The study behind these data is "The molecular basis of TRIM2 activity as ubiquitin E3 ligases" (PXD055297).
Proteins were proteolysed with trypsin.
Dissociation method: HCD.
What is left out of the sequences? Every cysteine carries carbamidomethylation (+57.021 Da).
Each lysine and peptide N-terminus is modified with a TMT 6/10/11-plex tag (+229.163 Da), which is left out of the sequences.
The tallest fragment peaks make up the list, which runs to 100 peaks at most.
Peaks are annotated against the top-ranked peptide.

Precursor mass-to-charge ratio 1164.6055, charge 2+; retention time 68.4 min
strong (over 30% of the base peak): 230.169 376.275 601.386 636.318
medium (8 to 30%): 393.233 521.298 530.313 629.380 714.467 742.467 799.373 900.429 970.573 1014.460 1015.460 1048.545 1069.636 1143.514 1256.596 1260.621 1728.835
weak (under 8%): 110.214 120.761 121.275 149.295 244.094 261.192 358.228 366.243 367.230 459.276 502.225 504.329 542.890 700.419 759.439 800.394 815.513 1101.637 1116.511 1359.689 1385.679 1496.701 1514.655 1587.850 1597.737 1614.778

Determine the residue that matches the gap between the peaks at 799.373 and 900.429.
It works out to 101.056, which fits threonine (T) (residue mass 101.048).

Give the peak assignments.
whole tag 230.169, internal QD 244.094, y1 376.275, b1 393.233, y2 504.329, b2 521.298, y3 601.386, b3 636.318, y4 714.467, b4 799.373, y5 815.513, b5 900.429, b6 1014.460, b6+i 1015.460, b7 1143.514, b8 1256.596, b11-NH3 1597.737

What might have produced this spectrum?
{"YQDYTNELQETLPQK": "99%"}